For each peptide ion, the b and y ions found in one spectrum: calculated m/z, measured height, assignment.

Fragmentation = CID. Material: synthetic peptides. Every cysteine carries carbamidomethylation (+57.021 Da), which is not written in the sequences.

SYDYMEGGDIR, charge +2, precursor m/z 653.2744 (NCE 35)
{251.103, 22.1}(b2)  {259.140, 1.0}(y5++)
{288.203, 37.7}(y2)  {323.661, 1.5}(y6++)
{366.130, 49.3}(b3)  {389.182, 2.6}(y7++)
{403.230, 8.2}(y3)  {460.251, 18.5}(y4)
{470.713, 3.7}(y8++)  {517.273, 100.0}(y5)
{528.227, 8.6}(y9++)  {529.193, 26.1}(b4)
{609.758, 8.8}(y10++)  {646.315, 86.2}(y6)
{660.233, 7.6}(b5)  {777.356, 89.6}(y7)
{789.276, 37.7}(b6)  {846.297, 8.9}(b7)
{903.319, 5.1}(b8)  {940.419, 45.1}(y8)
{1018.346, 20.3}(b9)  {1055.446, 87.2}(y9)
{1131.430, 9.0}(b10)

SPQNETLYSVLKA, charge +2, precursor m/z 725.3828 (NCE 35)
{218.150, 16.3}(y2)  {313.151, 5.8}(b3)
{331.234, 26.7}(y3)  {397.245, 0.6}(y7++)
{427.194, 11.4}(b4)  {430.302, 15.8}(y4)
{512.290, 1.9}(y9++)  {517.334, 80.9}(y5)
{556.236, 39.8}(b5)  {569.311, 5.3}(y10++)
{633.340, 48.0}(y11++)  {657.284, 11.9}(b6)
{680.398, 82.5}(y6)  {681.867, 75.7}(y12++)
{770.368, 18.7}(b7)  {793.482, 40.6}(y7)
{894.529, 100.0}(y8)  {933.431, 36.0}(b8)
{1020.463, 14.1}(b9)  {1023.572, 45.9}(y9)
{1119.532, 33.1}(b10)  {1137.615, 80.2}(y10)
{1232.616, 74.1}(b11)  {1265.674, 28.1}(y11)

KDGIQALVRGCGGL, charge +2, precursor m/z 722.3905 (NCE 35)
{244.129, 13.9}(b2)  {246.145, 1.0}(y3)
{301.151, 1.7}(b3)  {406.175, 2.4}(y4)
{413.245, 1.7}(b8++)  {414.235, 7.8}(b4)
{416.229, 0.5}(y8++)  {463.197, 5.6}(y5)
{491.296, 3.0}(b9++)  {519.806, 1.6}(b10++)
{542.293, 8.5}(b5)  {572.319, 1.0}(y11++)
{599.822, 16.6}(b11++)  {600.830, 9.0}(y12++)
{613.330, 12.1}(b6)  {619.298, 58.8}(y6)
{628.332, 13.1}(b12++)  {656.843, 19.2}(b13++)
{658.343, 4.9}(y13++)  {718.366, 3.9}(y7)
{726.414, 3.8}(b7)  {825.483, 22.6}(b8)
{831.451, 65.3}(y8)  {902.488, 100.0}(y9)
{981.584, 17.9}(b9)  {1030.546, 91.8}(y10)
{1038.605, 3.9}(b10)  {1143.630, 7.6}(y11)
{1198.636, 0.8}(b11)  {1200.652, 56.5}(y12)
{1255.658, 0.3}(b12)  {1312.679, 0.2}(b13)
{1315.679, 55.7}(y13)

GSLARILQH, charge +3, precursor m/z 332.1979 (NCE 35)
{145.061, 7.9}(b2)  {156.077, 3.1}(y1)
{199.113, 0.4}(y3++)  {243.145, 0.8}(b5++)
{255.655, 0.4}(y4++)  {258.145, 1.2}(b3)
{284.135, 9.7}(y2)  {299.687, 1.7}(b6++)
{333.706, 0.1}(y5++)  {356.229, 1.4}(b7++)
{369.224, 27.7}(y6++)  {397.219, 2.1}(y3)
{420.259, 0.6}(b8++)  {425.767, 100.0}(y7++)
{469.283, 1.1}(y8++)  {485.283, 0.3}(b5)
{510.303, 0.8}(y4)  {598.367, 0.1}(b6)

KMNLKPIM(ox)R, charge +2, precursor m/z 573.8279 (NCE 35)
{175.119, 3.1}(y1)  {244.138, 1.5}(b4++)
{260.143, 2.1}(b2)  {266.649, 0.6}(y4++)
{308.186, 0.5}(b5++)  {322.154, 1.3}(y2)
{330.697, 1.2}(y5++)  {374.186, 2.1}(b3)
{387.239, 1.7}(y6++)  {413.254, 0.8}(b7++)
{435.238, 4.3}(y3)  {444.260, 9.9}(y7++)
{486.772, 3.3}(b8++)  {487.270, 12.0}(b4)
{509.780, 100.0}(y8++)  {532.291, 43.7}(y4)
{615.365, 20.2}(b5)  {660.386, 18.5}(y5)
{712.417, 1.6}(b6)  {773.470, 6.7}(y6)
{825.502, 1.8}(b7)  {887.513, 10.8}(y7)
{972.537, 4.3}(b8)  {1018.554, 44.4}(y8)

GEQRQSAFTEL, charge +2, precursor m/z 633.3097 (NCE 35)
{187.071, 0.3}(b2)  {261.145, 7.3}(y2)
{300.148, 0.2}(b5++)  {315.130, 1.2}(b3)
{362.192, 18.8}(y3)  {379.183, 0.8}(b7++)
{452.717, 1.3}(b8++)  {471.231, 3.7}(b4)
{476.248, 3.4}(y8++)  {503.241, 10.1}(b9++)
{509.261, 16.3}(y4)  {540.278, 9.1}(y9++)
{567.762, 100.0}(b10++)  {580.298, 27.1}(y5)
{599.290, 7.0}(b5)  {604.799, 6.6}(y10++)
{667.330, 3.8}(y6)  {686.322, 9.9}(b6)
{757.359, 30.5}(b7)  {795.388, 2.5}(y7)
{904.427, 54.3}(b8)  {951.489, 1.9}(y8)
{1005.475, 29.5}(b9)  {1079.548, 0.7}(y9)
{1134.517, 1.0}(b10)

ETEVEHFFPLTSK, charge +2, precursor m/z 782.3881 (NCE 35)
{231.098, 0.5}(b2)  {234.145, 4.8}(y2)
{335.193, 18.8}(y3)  {360.140, 6.9}(b3)
{363.159, 0.5}(b6++)  {420.237, 0.1}(y7++)
{436.693, 0.2}(b7++)  {448.277, 5.1}(y4)
{459.209, 5.6}(b4)  {488.766, 16.0}(y8++)
{510.227, 2.5}(b8++)  {545.329, 100.0}(y5)
{553.287, 6.0}(y9++)  {558.753, 0.5}(b9++)
{588.251, 5.7}(b5)  {602.822, 30.2}(y10++)
{615.295, 0.7}(b10++)  {665.819, 1.7}(b11++)
{667.343, 25.3}(y11++)  {692.398, 65.1}(y6)
{709.335, 7.6}(b12++)  {717.867, 40.7}(y12++)
{725.310, 26.3}(b6)  {839.466, 64.6}(y7)
{872.378, 41.1}(b7)  {976.525, 87.0}(y8)
{1019.447, 77.2}(b8)  {1105.568, 58.3}(y9)
{1116.500, 3.9}(b9)  {1204.636, 15.5}(y10)
{1229.584, 21.4}(b10)  {1330.631, 10.8}(b11)
{1333.679, 5.0}(y11)  {1417.663, 6.1}(b12)

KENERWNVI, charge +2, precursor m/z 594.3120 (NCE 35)
{231.170, 2.2}(y2)  {251.119, 0.6}(b4++)
{258.145, 1.9}(b2)  {329.169, 0.8}(b5++)
{344.200, 2.3}(y5++)  {345.213, 1.1}(y3)
{372.188, 0.6}(b3)  {422.209, 2.4}(b6++)
{465.743, 2.3}(y7++)  {479.230, 26.2}(b7++)
{501.230, 4.7}(b4)  {528.765, 100.0}(b8++)
{530.265, 8.7}(y8++)  {531.293, 3.2}(y4)
{657.331, 6.3}(b5)  {687.394, 12.1}(y5)
{816.436, 5.2}(y6)  {843.411, 5.3}(b6)
{930.479, 26.0}(y7)  {957.454, 5.0}(b7)
{1056.522, 3.4}(b8)  {1059.522, 33.9}(y8)

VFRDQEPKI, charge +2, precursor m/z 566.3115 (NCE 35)
{247.144, 0.8}(b2)  {260.197, 3.7}(y2)
{307.679, 0.1}(y5++)  {323.669, 0.9}(b5++)
{357.250, 35.7}(y3)  {365.193, 0.1}(y6++)
{388.190, 0.7}(b6++)  {403.245, 2.6}(b3)
{436.717, 10.0}(b7++)  {443.243, 1.5}(y7++)
{500.764, 29.0}(b8++)  {516.777, 7.5}(y8++)
{518.272, 29.7}(b4)  {614.351, 11.5}(y5)
{646.331, 5.9}(b5)  {729.378, 1.8}(y6)
{775.373, 100.0}(b6)  {872.426, 5.0}(b7)
{885.479, 1.0}(y7)  {1000.521, 4.0}(b8)
{1032.547, 0.6}(y8)

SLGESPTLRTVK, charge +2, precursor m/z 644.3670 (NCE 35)
{201.123, 9.7}(b2)  {246.181, 2.6}(y2)
{258.145, 11.1}(b3)  {347.229, 4.7}(y3)
{359.235, 8.1}(y6++)  {387.187, 9.5}(b4)
{407.761, 7.0}(y7++)  {451.277, 42.1}(y8++)
{471.256, 2.4}(b9++)  {474.219, 5.2}(b5)
{503.330, 12.5}(y4)  {515.798, 6.8}(y9++)
{521.780, 4.9}(b10++)  {544.309, 100.0}(y10++)
{571.272, 6.5}(b6)  {571.314, 6.5}(b11++)
{600.851, 10.7}(y11++)  {616.414, 11.3}(y5)
{672.320, 1.9}(b7)  {717.462, 7.2}(y6)
{785.404, 1.9}(b8)  {814.515, 96.8}(y7)
{901.547, 74.1}(y8)  {941.505, 17.0}(b9)
{1030.589, 5.8}(y9)  {1042.553, 10.3}(b10)
{1087.611, 32.3}(y10)  {1141.621, 37.1}(b11)

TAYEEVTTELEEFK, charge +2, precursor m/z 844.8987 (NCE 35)
{294.181, 21.9}(y2)  {336.155, 4.2}(b3)
{423.224, 19.9}(y3)  {448.224, 0.4}(y7++)
{465.198, 7.1}(b4)  {548.282, 1.6}(y9++)
{552.266, 33.7}(y4)  {594.241, 14.2}(b5)
{665.350, 43.1}(y5)  {677.325, 2.4}(y11++)
{693.309, 32.5}(b6)  {758.856, 59.4}(y12++)
{794.357, 44.8}(b7)  {794.375, 44.8}(y13++)
{794.393, 44.8}(y6)  {895.404, 48.5}(b8)
{895.441, 48.5}(y7)  {996.488, 100.0}(y8)
{1024.447, 17.6}(b9)  {1095.557, 42.6}(y9)
{1137.531, 26.6}(b10)  {1224.599, 32.4}(y10)
{1266.574, 23.3}(b11)  {1353.642, 21.4}(y11)
{1395.616, 34.2}(b12)  {1516.705, 6.1}(y12)
{1542.685, 12.3}(b13)  {1587.742, 0.6}(y13)

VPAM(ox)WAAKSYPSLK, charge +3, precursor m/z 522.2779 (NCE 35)
{147.113, 0.1}(y1)  {197.128, 2.2}(b2)
{260.197, 0.4}(y2)  {268.166, 0.4}(b3)
{304.176, 0.1}(y5++)  {347.692, 0.7}(y6++)
{411.740, 1.9}(y7++)  {415.201, 0.4}(b4)
{436.228, 0.6}(b8++)  {444.282, 4.1}(y4)
{447.258, 1.7}(y8++)  {479.744, 1.2}(b9++)
{482.777, 0.5}(y9++)  {561.276, 0.6}(b10++)
{575.816, 2.7}(y10++)  {601.280, 0.4}(b5)
{607.345, 1.7}(y5)  {609.802, 0.2}(b11++)
{649.334, 4.7}(y11++)  {653.318, 6.8}(b12++)
{672.317, 1.0}(b6)  {684.853, 58.4}(y12++)
{694.377, 6.7}(y6)  {709.860, 1.9}(b13++)
{733.379, 100.0}(y13++)  {743.354, 3.1}(b7)
{822.472, 0.5}(y7)  {871.449, 0.9}(b8)
{893.509, 0.7}(y8)  {958.482, 0.1}(b9)
{964.546, 0.1}(y9)  {1121.545, 0.1}(b10)
{1150.625, 0.1}(y10)

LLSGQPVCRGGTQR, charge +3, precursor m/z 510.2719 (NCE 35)
{152.092, 0.1}(y2++)  {175.119, 0.2}(y1)
{227.175, 7.9}(b2)  {231.127, 0.1}(y4++)
{303.178, 0.1}(y2)  {314.207, 1.0}(b3)
{337.688, 0.5}(y6++)  {371.229, 0.3}(b4)
{404.225, 0.5}(y3)  {417.704, 0.4}(y7++)
{461.247, 0.3}(y4)  {467.238, 1.2}(y8++)
{499.287, 3.8}(b5)  {515.764, 6.6}(y9++)
{518.268, 0.4}(y5)  {534.785, 0.2}(b10++)
{563.295, 0.2}(b11++)  {579.793, 1.5}(y10++)
{596.340, 0.2}(b6)  {608.304, 5.6}(y11++)
{651.820, 100.0}(y12++)  {674.369, 0.2}(y6)
{677.848, 0.2}(b13++)  {695.409, 0.2}(b7)
{708.362, 4.1}(y13++)  {834.400, 0.1}(y7)
{855.439, 0.2}(b8)  {933.468, 0.1}(y8)
{1158.580, 0.1}(y10)  {1302.633, 0.1}(y12)